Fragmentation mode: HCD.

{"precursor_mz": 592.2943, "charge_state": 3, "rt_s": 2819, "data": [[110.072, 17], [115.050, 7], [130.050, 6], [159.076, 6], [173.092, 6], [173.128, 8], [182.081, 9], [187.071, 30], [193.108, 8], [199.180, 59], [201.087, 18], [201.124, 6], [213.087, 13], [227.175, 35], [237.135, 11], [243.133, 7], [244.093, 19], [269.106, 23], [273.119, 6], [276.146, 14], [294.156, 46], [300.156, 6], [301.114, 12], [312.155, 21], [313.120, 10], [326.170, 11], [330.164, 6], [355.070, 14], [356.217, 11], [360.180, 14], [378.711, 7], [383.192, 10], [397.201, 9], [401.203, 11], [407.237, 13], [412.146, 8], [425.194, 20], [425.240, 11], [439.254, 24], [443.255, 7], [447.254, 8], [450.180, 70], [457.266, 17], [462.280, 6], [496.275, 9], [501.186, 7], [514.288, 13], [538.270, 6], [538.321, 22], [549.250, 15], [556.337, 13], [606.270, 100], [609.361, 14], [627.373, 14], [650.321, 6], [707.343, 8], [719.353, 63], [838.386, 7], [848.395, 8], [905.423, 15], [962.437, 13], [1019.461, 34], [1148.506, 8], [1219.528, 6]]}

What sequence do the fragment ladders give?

At charge 3+, a precursor m/z of 592.2943 gives a neutral mass of 1773.861 Da.

y ladder (C-terminus first), start = water + proton (19.018):
y1 182.081: +163.063 = Y
y2 313.120: +131.039 = M
y3 450.180: +137.060 = H
y4 549.250: +99.070 = V
y5 606.270: +57.020 = G
y6 719.353: +113.083 = L/I
y7 848.395: +129.042 = E
y8 905.423: +57.028 = G
y9 962.437: +57.014 = G
y10 1019.461: +57.024 = G
y11 1148.506: +129.045 = E
From the last y ion up to MH+: 626.36 = residues not identified by this step

The b-ion series, read from the N-terminus, with a start of 1.007 (one proton):
b2 227.175: +226.168 = maybe L/I + L/I
b3 356.217: +129.042 = E
b4 457.266: +101.049 = T
b5 556.337: +99.071 = V
b6 627.373: +71.036 = A

These singly charged ions give only part of the sequence: [226.168 Da]ETVAEGGGELGVHMY. L = Leu or Ile.

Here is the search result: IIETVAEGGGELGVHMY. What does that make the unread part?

226.168 = II (calculated 226.168)
Whole peptide: calculated 1773.861 Da, measured 1773.861.

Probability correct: 0.99
Fragment ions: 110.072 (immonium H), 115.050 (internal GG), 159.076 (internal EG-28), 173.092 (internal AE-28), 173.128 (internal TV-28), 182.081 (y1), 187.071 (internal EG), 199.180 (a2), 201.087 (internal AE), 201.124 (internal TV), 227.175 (b2), 237.135 (internal VH), 243.133 (internal IE), 244.093 (internal EGG), 269.106 (internal HM), 294.156 (internal GVH), 300.156 (internal VAE), 301.114 (internal EGGG), 312.155 (internal ETV-18), 313.120 (y2), 330.164 (internal ETV), 356.217 (b3), 360.180 (y6(2+)), 401.203 (internal ETVA), 407.237 (internal LGVH), 425.194 (internal GVHM), 439.254 (b4-18), 450.180 (y3), 457.266 (b4), 538.321 (b5-18), 549.250 (y4), 556.337 (b5), 606.270 (y5), 609.361 (b6-18), 627.373 (b6), 719.353 (y6), 848.395 (y7), 905.423 (y8), 962.437 (y9), 1019.461 (y10), 1148.506 (y11)